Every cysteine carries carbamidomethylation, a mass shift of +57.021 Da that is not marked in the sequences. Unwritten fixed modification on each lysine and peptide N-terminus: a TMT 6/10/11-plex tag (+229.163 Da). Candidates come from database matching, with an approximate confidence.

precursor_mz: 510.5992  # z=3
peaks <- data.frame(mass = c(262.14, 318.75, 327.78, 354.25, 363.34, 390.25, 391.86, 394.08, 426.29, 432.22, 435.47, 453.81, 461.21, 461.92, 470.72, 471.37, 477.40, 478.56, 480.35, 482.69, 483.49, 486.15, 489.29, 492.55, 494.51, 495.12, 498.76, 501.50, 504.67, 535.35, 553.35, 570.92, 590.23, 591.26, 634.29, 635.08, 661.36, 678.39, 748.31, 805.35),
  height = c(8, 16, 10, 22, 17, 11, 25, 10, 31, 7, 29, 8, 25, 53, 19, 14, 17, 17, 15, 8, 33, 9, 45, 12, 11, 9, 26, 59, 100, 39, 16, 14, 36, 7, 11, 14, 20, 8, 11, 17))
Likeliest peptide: HSVTAGSAEAQSR, 0.99
Modified residues: only the fixed ones
Calculated mass: 1528.7797 Da
Precursor mass error: -2.5 ppm
Intensity explained: 65%
Bond coverage: 10 of 12
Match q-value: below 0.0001
Protein: ATP-dependent RNA helicase (Ddx18, Q5XHY0)
Protein positions: 59-71
Organism: Rattus norvegicus
Order not fixed by the main ion series: H1-V3
Explained peaks: 262.14 [y2], 327.78 [b4++], 363.34 [b5++], 390.25 [y3], 391.86 [b6++], 426.29 [a2 or b7-H2O++], 435.47 [b7++], 461.21 [y4], 461.92 [b8-H2O++], 470.72 [b8++], 489.29 [y10++], 504.67 [precursor-H2O+++], 535.35 [b9++], 553.35 [b3], 570.92 [b10++], 590.23 [y5], 591.26 [y5 M+1], 635.08 [b11++], 661.36 [y6], 678.39 [b12++], 748.31 [y7], 805.35 [y8]

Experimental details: Source species: Rattus norvegicus. The digest was prepared with trypsin. Fragment spectra were generated by CID and measured on Orbitrap Fusion Lumos. MS2 resolution: low (0.5 m/z tolerance).